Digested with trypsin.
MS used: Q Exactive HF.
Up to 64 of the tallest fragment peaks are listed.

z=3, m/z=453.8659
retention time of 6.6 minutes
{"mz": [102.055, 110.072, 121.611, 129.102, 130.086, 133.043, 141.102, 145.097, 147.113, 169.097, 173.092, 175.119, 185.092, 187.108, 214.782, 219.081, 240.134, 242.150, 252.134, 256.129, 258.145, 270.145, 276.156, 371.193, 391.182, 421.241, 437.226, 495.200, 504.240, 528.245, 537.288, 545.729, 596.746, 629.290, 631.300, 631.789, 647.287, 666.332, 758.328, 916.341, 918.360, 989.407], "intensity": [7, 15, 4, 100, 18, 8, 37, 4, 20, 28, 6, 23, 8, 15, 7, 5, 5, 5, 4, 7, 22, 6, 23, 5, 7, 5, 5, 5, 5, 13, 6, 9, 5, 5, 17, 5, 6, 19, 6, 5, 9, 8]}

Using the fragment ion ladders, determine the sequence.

Since the precursor at m/z 453.8659 has charge 3+, its neutral mass is 1358.576 Da.

Beginning at water plus a proton (19.018), read the y ions from the C-terminus:
y1 147.113: +128.095 = K
y2 276.156: +129.043 = E
y3 391.182: +115.026 = D
y4 528.245: +137.063 = H
y5 629.290: +101.045 = T
y6 758.328: +129.038 = E
y7 918.360: +160.032 = C(+57.02)
y8 989.407: +71.047 = A
Subtracting the last y ion from MH+: 370.18 = a gap of unknown composition

b series from the N-terminal end, starting value H+ (1.007):
b2 169.097: +168.090 = possibly A + P
b3 270.145: +101.048 = T
b4 371.193: +101.048 = T

Reading, N- to C-terminus: [168.090 Da]TTAC(+57.02)ETHDEK (unresolved stretches are given as masses).

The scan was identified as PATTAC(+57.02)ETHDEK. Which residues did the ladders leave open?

Gap 168.090 -> PA (168.090)
Peptide mass: 1358.577 Da (calculated).

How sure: 99%
Peak assignments: 147.113 [y1], 276.156 [y2], 391.182 [y3], 528.245 [y4], 629.290 [y5], 758.328 [y6], 918.360 [y7], 989.407 [y8], 495.200 [y8++], 545.729 [y9++], 169.097 [b2], 270.145 [b3], 371.193 [b4], 129.102 [y1-H2O], 130.086 [y1-NH3], 258.145 [y2-H2O], 252.134 [b3-H2O], 141.102 [a2], 242.150 [a3], 145.097 [int. AT-CO], 173.092 [int. AT], 102.055 [imm. E], 110.072 [imm. H], 133.043 [imm. C(cam)]